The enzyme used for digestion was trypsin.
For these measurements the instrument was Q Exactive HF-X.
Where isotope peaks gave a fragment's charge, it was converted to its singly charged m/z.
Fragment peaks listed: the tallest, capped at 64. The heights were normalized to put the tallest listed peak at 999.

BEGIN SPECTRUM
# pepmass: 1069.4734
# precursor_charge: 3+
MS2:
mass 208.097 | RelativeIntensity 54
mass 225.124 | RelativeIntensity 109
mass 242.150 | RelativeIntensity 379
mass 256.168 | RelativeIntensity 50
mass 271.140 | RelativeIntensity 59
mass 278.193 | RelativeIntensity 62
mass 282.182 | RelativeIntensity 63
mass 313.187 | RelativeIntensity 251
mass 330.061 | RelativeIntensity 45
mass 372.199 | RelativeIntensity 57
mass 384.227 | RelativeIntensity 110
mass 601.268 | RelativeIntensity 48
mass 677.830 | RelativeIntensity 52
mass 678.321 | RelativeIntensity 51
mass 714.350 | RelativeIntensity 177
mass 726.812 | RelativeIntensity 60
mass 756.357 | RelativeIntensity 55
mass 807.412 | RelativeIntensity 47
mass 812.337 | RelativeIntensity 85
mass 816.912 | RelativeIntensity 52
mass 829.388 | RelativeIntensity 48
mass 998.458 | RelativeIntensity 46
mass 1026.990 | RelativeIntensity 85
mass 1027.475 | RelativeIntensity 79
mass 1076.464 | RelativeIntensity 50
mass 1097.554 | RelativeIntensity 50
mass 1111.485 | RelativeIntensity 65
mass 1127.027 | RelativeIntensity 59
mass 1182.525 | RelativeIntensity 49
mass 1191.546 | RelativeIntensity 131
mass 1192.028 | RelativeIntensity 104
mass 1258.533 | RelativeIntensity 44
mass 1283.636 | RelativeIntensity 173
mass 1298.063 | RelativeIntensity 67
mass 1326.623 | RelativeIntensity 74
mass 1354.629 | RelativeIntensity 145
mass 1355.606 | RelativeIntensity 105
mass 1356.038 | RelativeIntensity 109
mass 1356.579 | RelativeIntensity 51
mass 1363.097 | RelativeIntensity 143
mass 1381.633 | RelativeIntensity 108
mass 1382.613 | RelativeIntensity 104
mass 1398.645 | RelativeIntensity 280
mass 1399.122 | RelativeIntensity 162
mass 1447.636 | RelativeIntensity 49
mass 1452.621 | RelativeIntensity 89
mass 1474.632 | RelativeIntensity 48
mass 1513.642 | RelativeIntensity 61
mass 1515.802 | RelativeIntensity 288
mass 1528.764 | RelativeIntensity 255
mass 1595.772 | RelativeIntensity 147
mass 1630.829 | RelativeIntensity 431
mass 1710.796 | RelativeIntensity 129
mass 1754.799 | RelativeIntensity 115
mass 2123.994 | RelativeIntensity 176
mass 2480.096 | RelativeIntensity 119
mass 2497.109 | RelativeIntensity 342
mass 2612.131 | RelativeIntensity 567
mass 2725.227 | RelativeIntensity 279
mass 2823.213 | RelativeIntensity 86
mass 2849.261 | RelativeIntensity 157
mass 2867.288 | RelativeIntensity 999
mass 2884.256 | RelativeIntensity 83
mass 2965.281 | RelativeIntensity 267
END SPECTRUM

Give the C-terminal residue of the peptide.
The residue is arginine (R).

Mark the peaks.
y8 812.337; y15 1452.621; y15++ 726.812; y23++ 1111.485; y25 +EE 2480.096; y26++ +D 1298.063; y28 +LD 2823.213; y29++ +A 1447.636; y30 +A 2965.281; b2 +LQ 242.150; b3 +A 313.187; b4 +A 384.227; b13 1326.623; b17 1754.799; y4-H3PO4 372.199; y7-H3PO4 601.268; y8-H3PO4 714.350; y9-H3PO4 829.388; y15-H3PO4 1354.629; y15-H3PO4++ 677.830; y21-H3PO4++ 998.458; y22-H3PO4++ 1026.990; y23-H3PO4 2123.994; y24-H3PO4++ 1127.027; y25-H3PO4++ 1191.546; y26-H3PO4 2497.109; y27-H3PO4 2612.131; y28-H3PO4 2725.227; y28-H3PO4++ 1363.097; y29-H3PO4++ 1398.645; y30-H3PO4 2867.288; y30-NH3++ 1474.632; b2-NH3 225.124; internal AAL 256.168; internal QAA 271.140

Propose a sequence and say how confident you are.
- LQAALDDEEAGGRPAMEPGNGSLDLGGDS[Phospho]AGR | 0.99

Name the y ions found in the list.
y8, y15, y23, y25, y26, y28, y29 and y30.

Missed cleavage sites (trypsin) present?
It has none.

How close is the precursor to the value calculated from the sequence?
Using the theoretical m/z of 1069.4734, one obtains an error of 0.0 ppm.